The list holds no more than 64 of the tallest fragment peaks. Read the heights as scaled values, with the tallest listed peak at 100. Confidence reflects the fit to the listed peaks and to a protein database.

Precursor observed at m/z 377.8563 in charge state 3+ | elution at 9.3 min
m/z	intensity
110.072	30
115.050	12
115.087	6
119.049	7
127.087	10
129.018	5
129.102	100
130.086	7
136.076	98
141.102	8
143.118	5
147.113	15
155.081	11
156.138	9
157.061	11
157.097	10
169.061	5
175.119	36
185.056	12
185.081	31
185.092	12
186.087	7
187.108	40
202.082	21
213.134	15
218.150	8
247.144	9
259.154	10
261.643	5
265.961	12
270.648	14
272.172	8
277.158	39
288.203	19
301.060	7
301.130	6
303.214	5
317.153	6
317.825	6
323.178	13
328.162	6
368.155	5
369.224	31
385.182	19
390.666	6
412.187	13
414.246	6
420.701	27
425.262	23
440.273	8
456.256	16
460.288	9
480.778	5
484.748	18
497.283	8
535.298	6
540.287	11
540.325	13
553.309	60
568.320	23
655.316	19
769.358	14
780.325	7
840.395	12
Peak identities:
- 175.119: y1 +R
- 288.203: y2 +I
- 425.262: y3 +H
- 213.134: y3 2+
- 540.287: y4 +D
- 270.648: y4 2+
- 655.316: y5 +D
- 328.162: y5 2+
- 769.358: y6 +N
- 385.182: y6 2+
- 840.395: y7 +A
- 420.701: y7 2+
- 484.748: y8 2+ +K
- 261.643: y4-H2O 2+
- 412.187: y7-NH3 2+
- 110.072: immonium H
- 136.076: immonium Y
Candidate: YKANDDHIR, probability 99%
Modifications: none | Elemental formula: C48H74N16O16 | Monoisotopic mass: 1130.5469 Da | Backbone bonds with an ion: 8 of 8 | Source protein: Zuotin and related molecular chaperones (DnaJ superfamily), contains DNA-binding domains (A0A0F7SL72) | Taxon: Phaffia rhodozyma | Precursor neutral mass: 1130.547 Da | Order not fixed by the main ion series: none

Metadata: The sample was obtained from Phaffia rhodozyma. Sample details: strain: CBS 6938; genotype: wild type; material: cells; time: 12 h culture; extract: K-ε-GG ubiquitin remnant peptide enrichment. Proteolysis: trypsin. Fragmentation by HCD; spectra measured on Q Exactive HF-X.